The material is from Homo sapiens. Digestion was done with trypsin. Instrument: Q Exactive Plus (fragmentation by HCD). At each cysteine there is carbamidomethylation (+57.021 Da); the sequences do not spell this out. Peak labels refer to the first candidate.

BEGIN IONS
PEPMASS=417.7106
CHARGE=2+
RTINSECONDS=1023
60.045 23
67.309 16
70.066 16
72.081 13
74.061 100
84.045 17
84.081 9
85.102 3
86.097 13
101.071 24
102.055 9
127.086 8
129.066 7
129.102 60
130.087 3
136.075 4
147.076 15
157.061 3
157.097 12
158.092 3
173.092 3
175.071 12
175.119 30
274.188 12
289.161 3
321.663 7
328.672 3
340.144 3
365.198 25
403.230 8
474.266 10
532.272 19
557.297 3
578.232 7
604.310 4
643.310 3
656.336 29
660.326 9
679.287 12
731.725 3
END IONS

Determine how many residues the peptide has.
Number of residues: 7.

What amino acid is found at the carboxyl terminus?
R, arginine.

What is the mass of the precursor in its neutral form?
833.407 Da, calculated as (m/z − 1.00728) × 2.

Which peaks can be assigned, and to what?
72.081	imm V
74.061	a1
84.045	imm E-H2O
101.071	imm Q
102.055	imm E
158.092	y1-NH3
175.119	y1
274.188	y2
403.230	y3
474.266	y4

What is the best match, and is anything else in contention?
TQMAEVR
Assignment confidence: very likely
Alternatives: -

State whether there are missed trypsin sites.
No.

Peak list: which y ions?
y1, y2, y3 and y4.

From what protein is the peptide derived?
E3 ubiquitin-protein ligase TRIM37 (TRIM37, O94972), residues 680 to 686.

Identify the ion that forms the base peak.
The ion observed at m/z 74.061 is a1. It represents the first residue (T), charge 1+, minus CO.